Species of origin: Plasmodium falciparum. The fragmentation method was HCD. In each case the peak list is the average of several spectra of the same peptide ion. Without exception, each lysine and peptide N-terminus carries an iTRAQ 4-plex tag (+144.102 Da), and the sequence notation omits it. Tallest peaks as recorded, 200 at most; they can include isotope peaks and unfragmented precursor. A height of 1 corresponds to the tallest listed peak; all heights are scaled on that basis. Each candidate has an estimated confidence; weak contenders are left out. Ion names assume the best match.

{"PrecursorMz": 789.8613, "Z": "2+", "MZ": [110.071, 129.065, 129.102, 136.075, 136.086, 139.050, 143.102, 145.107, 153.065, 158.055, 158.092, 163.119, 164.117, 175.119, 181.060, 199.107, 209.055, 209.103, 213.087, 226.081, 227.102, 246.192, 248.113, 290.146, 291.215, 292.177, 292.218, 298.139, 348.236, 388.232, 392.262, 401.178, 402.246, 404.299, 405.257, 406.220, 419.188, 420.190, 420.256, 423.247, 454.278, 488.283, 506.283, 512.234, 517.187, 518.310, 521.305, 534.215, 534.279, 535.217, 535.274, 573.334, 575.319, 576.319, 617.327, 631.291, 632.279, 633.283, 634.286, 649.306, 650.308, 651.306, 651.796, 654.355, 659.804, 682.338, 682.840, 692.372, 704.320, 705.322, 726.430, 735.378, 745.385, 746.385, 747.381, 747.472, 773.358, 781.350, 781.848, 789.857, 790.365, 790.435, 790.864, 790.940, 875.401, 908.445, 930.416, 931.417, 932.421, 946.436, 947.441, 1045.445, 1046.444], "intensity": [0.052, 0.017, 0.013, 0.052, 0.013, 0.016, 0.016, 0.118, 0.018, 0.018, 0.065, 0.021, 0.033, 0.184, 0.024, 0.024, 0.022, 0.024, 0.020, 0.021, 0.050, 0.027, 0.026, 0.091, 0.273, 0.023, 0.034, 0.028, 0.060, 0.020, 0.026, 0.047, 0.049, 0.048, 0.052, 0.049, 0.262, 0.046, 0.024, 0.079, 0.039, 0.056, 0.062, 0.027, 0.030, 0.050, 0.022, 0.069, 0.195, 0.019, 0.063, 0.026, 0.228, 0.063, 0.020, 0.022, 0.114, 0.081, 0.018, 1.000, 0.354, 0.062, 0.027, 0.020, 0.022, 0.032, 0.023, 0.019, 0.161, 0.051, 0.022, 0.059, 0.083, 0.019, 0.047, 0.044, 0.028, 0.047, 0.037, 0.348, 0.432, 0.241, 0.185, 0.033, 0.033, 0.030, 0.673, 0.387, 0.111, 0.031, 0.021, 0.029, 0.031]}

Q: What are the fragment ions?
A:
  175.119 y1 +R
  290.146 y2 +D
  419.188 y3 +E
  534.215 y4 +D
  704.320 y6 +AV
  930.416 y8 +PE
  1045.445 y9 +D
  292.177 b1 +F
  406.220 b2 +N
  534.279 b3 +Q
  649.306 b4 +D
  875.401 b6 +PE
  946.436 b7 +A
  158.092 y1-NH3
  401.178 y3-H2O
  517.187 y4-NH3
  631.291 b4-H2O
  632.279 b4-NH3
  506.283 a3
  781.350 parent-NH3++
  789.857 parent++
  199.107 int PE-CO
  213.087 int DP
  227.102 int PE
  298.139 int PEA
  512.234 int PEAVD
  145.107 intact tag
  420.190 y3 iso1
  535.217 y4 iso1
  535.274 b3 iso1
  633.283 b4-NH3 iso1
  634.286 b4-NH3 iso2
  650.308 b4 iso1
  651.306 b4 iso2
  705.322 y6 iso1
  781.848 parent-NH3++ iso1
  790.365 parent++ iso1
  790.864 parent++ iso2
  931.417 y8 iso1
  932.421 y8 iso2
  947.441 b7 iso1
  1046.444 y9 iso1

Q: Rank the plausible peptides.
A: FNQDPEAVDEDR
Estimated probability: 0.99
Alternatives: none found